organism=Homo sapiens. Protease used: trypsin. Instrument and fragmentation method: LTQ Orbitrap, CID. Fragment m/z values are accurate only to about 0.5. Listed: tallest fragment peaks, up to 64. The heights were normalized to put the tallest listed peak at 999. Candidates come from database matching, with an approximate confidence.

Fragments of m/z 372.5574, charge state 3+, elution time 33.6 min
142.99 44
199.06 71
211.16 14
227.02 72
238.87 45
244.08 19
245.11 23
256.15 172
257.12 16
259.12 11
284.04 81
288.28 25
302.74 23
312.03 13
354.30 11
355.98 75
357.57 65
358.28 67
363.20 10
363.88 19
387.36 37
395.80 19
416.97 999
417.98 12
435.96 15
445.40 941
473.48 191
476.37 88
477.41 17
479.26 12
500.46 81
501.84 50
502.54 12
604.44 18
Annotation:
476.37,y4
238.87,y4^2+
302.74,y5^2+ +K
445.40,y7^2+ +VE[Carbamidomethyl]
501.84,y8^2+ +I
477.41,y4 M+1
Proposed peptide: IIVE[Carbamidomethyl]KPFGR
Estimated confidence: 80%
Other possibilities: [Carbamidomethyl]-IIVEKPFGR (prob. 5%)
Positional isomers that this scan does not fully resolve.
Protein: Glucose-6-phosphate 1-dehydrogenase (G6PD, P11413) | Organism: Homo sapiens | Neutral mass: 1114.650 Da